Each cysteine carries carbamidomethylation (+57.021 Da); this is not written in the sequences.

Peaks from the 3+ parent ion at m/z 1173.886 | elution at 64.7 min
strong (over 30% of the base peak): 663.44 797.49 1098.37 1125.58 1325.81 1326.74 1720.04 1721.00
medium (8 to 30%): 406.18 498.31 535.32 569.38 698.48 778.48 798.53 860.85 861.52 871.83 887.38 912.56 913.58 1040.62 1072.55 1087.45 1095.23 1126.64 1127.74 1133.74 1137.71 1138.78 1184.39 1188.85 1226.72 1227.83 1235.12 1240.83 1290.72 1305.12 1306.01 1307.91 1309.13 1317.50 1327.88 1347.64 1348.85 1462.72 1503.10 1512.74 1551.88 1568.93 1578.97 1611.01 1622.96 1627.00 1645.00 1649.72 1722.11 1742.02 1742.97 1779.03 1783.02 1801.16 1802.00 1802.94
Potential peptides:
1) SHCIAEVDKDAVPENLPPLTADFAEDKEVCK and a sodium ion in place of a proton (+21.982 Da), position not fixed by the fragments 0.90
Fragment assignments:
- 535.32: y4
- 663.44: y5
- 778.48: y6
- 1125.58: y9
- 1645.00: y14
- 1742.02: y15
- 871.83: y15 2+
- 1098.37: y19 2+
- 1240.83: y22 2+
- 1305.12: y23 2+
- 498.31: b4
- 569.38: b5
- 698.48: b6
- 797.49: b7
- 912.56: b8
- 1040.62: b9
- 1226.72: b11
- 1325.81: b12
- 1551.88: b14
- 1779.03: b16
- 1627.00: y14-H2O
- 1137.71: b10-H2O
- 798.53: b7 iso1
- 913.58: b8 iso1
- 1126.64: y9 iso1
- 1138.78: b10-H2O iso1
- 1227.83: b11 iso1
- 1326.74: b12 iso1
- 1742.97: y15 iso1

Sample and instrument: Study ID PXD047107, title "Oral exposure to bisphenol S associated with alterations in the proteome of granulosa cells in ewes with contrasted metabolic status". The sample was prepared from Ovis aries. The digesting enzyme was trypsin. The experiment used LTQ Orbitrap Velos as its mass spectrometer. Fragment m/z values are accurate only to about 0.5.